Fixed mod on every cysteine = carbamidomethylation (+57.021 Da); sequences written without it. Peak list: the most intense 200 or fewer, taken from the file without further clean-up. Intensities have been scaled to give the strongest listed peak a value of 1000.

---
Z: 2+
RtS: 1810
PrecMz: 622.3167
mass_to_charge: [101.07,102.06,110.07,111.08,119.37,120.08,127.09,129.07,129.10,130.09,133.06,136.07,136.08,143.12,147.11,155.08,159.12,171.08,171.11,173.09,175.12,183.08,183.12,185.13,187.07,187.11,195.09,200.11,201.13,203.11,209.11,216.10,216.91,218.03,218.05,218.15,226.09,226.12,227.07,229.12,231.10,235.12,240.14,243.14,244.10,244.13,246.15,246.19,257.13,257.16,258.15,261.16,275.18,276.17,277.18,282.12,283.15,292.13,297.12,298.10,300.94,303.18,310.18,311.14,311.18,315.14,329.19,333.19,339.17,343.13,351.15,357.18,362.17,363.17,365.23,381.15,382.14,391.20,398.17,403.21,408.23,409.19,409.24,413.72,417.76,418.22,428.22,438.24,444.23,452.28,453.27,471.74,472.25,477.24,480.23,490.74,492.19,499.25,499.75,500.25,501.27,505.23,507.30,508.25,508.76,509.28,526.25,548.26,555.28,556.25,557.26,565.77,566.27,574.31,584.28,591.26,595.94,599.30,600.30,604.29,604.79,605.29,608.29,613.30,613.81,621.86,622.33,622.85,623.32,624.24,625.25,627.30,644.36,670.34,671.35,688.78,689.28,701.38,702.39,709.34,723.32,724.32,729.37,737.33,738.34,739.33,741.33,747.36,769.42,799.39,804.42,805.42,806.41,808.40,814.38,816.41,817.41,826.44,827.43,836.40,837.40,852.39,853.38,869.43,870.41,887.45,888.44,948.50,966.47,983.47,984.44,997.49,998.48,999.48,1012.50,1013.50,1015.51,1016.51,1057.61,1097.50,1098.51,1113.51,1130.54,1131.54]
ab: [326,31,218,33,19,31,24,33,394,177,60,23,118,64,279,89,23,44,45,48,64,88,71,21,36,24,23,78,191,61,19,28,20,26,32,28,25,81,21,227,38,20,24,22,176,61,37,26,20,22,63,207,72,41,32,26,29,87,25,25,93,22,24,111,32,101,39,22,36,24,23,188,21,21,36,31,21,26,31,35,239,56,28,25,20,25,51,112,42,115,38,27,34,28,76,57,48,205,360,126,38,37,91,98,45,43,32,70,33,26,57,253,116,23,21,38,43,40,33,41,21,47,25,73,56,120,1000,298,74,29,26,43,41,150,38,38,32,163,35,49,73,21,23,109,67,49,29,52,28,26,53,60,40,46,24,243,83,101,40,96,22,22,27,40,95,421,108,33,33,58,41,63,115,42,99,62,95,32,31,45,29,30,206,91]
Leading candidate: IDQADGHVFNK
Probability correct: 99%
Modified residues: none; Formula: C54H82N16O18; Explained intensity: 49%; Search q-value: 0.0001; Taxon: Brochothrix thermosphacta
Annotated peaks: 147.11 y1 +K, 261.16 y2 +N, 408.23 y3 +F, 507.30 y4 +V, 644.36 y5 +H, 701.38 y6 +G, 816.41 y7 +D, 887.45 y8 +A, 444.23 y8²⁺, 1015.51 y9 +Q, 1130.54 y10 +D, 565.77 y10²⁺, 229.12 b2 +ID, 357.18 b3 +Q, 428.22 b4 +A, 737.33 b7 +DGH, 836.40 b8 +V, 983.47 b9 +F, 1097.50 b10 +N, 129.10 y1-H2O, 130.09 y1-NH3, 244.13 y2-NH3, 391.20 y3-NH3, 799.39 y7-NH3, 869.43 y8-H2O, 997.49 y9-H2O, 998.48 y9-NH3, 499.25 y9-H2O²⁺, 499.75 y9-NH3²⁺, 1113.51 y10-NH3, 557.26 y10-NH3²⁺, 339.17 b3-H2O, 201.13 a2, 329.19 a3, 709.34 a7, 808.40 a8, 187.07 internal AD, 195.09 internal GH, 200.11 internal QA, 216.10 internal DQ-CO, 244.10 internal DQ, 315.14 internal DQA, 409.19 internal DGHV, 101.07 Imm-Q, 110.07 Imm-H, 120.08 Imm-F, 111.08 Imm-H M+1, 500.25 y9-NH3²⁺ M+1, 566.27 y10²⁺ M+1, 702.39 y6 M+1, 738.34 b7 M+1, 817.41 y7 M+1, 837.40 b8 M+1, 999.48 y9-NH3 M+1, 1016.51 y9 M+1, 1098.51 b10 M+1, 1131.54 y10 M+1

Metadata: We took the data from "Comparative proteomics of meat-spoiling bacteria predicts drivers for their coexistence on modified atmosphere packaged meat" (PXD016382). Recorded for this sample: material: bacterial cells; medium: meat simulation medium; time: exponential growth phase. Protease for the digest: trypsin. Instrument: Q Exactive HF-X (fragmentation by HCD).